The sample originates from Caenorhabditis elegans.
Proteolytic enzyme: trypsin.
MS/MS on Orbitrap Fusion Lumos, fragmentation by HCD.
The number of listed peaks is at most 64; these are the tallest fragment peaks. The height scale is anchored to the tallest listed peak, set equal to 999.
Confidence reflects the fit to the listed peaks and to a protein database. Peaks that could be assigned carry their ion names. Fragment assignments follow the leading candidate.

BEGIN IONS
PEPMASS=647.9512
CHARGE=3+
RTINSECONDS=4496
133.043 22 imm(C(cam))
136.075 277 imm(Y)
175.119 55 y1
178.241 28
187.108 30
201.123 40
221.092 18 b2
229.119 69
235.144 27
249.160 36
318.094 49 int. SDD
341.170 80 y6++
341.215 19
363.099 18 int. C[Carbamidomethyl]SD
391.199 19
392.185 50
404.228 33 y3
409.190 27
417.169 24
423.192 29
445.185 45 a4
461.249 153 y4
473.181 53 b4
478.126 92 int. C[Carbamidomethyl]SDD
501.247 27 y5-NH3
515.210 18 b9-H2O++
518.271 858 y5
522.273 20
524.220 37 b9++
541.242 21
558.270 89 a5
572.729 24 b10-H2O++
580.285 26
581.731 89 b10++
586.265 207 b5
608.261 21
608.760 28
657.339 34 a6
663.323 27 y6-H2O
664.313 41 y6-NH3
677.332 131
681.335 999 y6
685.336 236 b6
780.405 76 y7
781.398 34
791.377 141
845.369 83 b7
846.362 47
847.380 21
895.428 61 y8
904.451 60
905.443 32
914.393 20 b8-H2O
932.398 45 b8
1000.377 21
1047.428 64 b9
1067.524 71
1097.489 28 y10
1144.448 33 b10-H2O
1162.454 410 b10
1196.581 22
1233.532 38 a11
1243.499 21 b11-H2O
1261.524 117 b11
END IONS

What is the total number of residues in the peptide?
The peptide is 17 residues long.

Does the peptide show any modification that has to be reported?
Yes. To report: carbamidomethylation on C7.

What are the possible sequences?
1) YGDHIVC[Carbamidomethyl]SDDVYGGTQR [confident]

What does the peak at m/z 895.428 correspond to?
That's y8 at m/z 895.428, in other words the last 8 residues (DVYGGTQR), charge 1+.

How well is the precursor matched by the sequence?
Taking 647.9514 as the calculated m/z, the error equals -0.3 ppm.